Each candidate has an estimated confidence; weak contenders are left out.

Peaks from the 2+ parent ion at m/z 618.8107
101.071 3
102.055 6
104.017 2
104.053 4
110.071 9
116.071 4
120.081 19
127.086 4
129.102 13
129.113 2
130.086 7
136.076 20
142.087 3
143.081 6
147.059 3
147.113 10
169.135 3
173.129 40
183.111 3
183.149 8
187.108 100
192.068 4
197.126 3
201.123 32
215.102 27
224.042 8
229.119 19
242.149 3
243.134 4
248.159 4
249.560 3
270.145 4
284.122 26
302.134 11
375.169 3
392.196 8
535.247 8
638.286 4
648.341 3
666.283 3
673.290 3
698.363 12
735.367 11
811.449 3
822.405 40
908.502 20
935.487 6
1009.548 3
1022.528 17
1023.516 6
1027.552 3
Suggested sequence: DVSISSLE[Methyl]NMK
Reliability: fairly confident, 90%
Error: +0.1 ppm; Intensity explained: 64%; Backbone bonds with an ion: 8 of 10; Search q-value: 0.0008; Taxon: Bacillus subtilis; Residues the ladder does not order: D1-V2, N9-M10
Identified fragments: 104.053 imm. M | 129.102 y1-H2O | 130.086 y1-NH3 | 147.113 y1 | 173.129 int SI-CO | 187.108 a2 | 201.123 int SI | 215.102 b2 | 284.122 b3-H2O | 302.134 b3 | 375.169 y3-NH3 | 392.196 y3 | 535.247 y4 | 648.341 y5 | 735.367 y6 | 822.405 y7 | 935.487 y8 | 1022.528 y9

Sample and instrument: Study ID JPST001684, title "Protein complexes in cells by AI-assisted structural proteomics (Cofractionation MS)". The origin of the sample is Bacillus subtilis subsp. subtilis str. 168. Sample details: strain: 168. The proteins were cleaved with trypsin. Mass spectrometer used: Q Exactive.